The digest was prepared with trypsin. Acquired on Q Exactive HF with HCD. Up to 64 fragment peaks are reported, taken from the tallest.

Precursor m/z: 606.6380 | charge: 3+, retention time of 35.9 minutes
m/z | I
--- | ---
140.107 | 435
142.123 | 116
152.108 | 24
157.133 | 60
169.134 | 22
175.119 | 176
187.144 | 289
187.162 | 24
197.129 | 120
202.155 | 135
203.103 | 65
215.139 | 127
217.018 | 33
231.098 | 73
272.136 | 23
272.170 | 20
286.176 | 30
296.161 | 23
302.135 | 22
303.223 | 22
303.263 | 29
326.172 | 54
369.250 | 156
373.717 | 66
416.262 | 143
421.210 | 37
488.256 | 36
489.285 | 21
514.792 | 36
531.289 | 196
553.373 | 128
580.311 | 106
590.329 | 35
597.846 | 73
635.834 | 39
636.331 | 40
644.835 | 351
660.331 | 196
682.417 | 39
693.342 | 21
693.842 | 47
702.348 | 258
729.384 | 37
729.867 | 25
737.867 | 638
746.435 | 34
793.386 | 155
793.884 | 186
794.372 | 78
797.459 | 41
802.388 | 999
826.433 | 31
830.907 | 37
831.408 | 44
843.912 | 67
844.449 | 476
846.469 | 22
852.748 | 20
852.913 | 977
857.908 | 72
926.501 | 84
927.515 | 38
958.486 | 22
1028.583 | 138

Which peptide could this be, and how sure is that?
  ITEADEK(+56.03)NDRTSLNR - fairly confident

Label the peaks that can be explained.
ion	m/z
y13^2	802.388
y14^2	852.913
y12^2	737.867
y10^2	644.835
a2	187.144
y11^2	702.348
y13-H2O^2 13C	793.884
y1	175.119
y13-H2O^2	793.386
b2	215.139
b2-H2O	197.129
y9^2	580.311
internal TE	231.098
y14-H2O^2	843.912
y6^2	373.717
internal TE-CO	203.103
b3-H2O	326.172
y11-NH3^2	693.842
y10-H2O^2 13C	636.331
y10-H2O^2	635.834
y8^2	488.256
y5	590.329
y6	746.435
y2-NH3	272.136
internal TEA	302.135
y11-H2O^2	693.342

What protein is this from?
Large ribosomal subunit protein mL46 (MRPL46, Q9H2W6), residues 137 to 151.

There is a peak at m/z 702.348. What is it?
m/z 702.348 is labelled y11^2, which refers to the last 11 residues (DEKNDRTSLNR), charge 2+.